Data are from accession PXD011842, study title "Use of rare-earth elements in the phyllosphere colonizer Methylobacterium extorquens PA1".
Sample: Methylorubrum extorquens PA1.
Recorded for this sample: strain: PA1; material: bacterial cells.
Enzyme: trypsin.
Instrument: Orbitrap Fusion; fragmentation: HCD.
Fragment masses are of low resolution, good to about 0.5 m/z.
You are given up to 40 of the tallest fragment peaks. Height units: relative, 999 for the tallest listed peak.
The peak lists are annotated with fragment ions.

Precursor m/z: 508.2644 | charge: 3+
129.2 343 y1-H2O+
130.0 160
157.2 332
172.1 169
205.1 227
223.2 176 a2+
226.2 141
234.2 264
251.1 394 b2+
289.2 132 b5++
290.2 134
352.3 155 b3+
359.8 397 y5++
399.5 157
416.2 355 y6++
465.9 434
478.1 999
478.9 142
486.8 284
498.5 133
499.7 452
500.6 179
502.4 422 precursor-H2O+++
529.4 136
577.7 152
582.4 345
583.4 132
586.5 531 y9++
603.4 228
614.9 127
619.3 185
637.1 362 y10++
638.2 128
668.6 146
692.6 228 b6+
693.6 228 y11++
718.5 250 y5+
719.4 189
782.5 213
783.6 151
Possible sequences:
#1 HLTPQDIHDRYK, high
Modified residues: none; Molecular formula: C67H103N21O20; Error: +1.7 ppm; Intensity explained: 39%; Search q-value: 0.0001; Measured neutral mass: 1521.771 Da